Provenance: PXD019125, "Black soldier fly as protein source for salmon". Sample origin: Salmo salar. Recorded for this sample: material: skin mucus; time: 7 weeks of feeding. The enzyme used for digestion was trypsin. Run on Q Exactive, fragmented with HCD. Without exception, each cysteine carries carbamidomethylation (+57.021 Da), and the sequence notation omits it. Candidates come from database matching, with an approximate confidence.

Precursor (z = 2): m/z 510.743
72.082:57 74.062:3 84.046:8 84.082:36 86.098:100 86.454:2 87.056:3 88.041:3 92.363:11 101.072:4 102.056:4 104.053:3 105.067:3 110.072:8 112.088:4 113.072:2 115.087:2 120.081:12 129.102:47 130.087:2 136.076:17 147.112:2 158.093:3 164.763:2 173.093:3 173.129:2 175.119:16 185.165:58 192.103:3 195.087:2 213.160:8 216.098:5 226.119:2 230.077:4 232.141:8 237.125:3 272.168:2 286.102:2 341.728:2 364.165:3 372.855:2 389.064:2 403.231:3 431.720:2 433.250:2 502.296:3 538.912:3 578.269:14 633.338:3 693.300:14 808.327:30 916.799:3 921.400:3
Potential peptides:
  VIDDTNMGR [almost certain]
Modified residues: none | Molecular formula: C40H69N13O16S | Theoretical neutral mass: 1019.4706 Da | Matched intensity: 60% | Bond coverage: 5 of 8 | Order taken from the database: V1-I2, T5-M7
Annotation: immonium V 72.082 | immonium T 74.062 | immonium L/I 86.098 | immonium N 87.056 | immonium D 88.041 | immonium M 104.053 | immonium R-NH3 112.088 | y1-NH3 158.093 | y1 175.119 | a2 185.165 | b2 213.160 | internal TN 216.098 | y2 232.141 | y5 578.269 | y6 693.300 | y7 808.327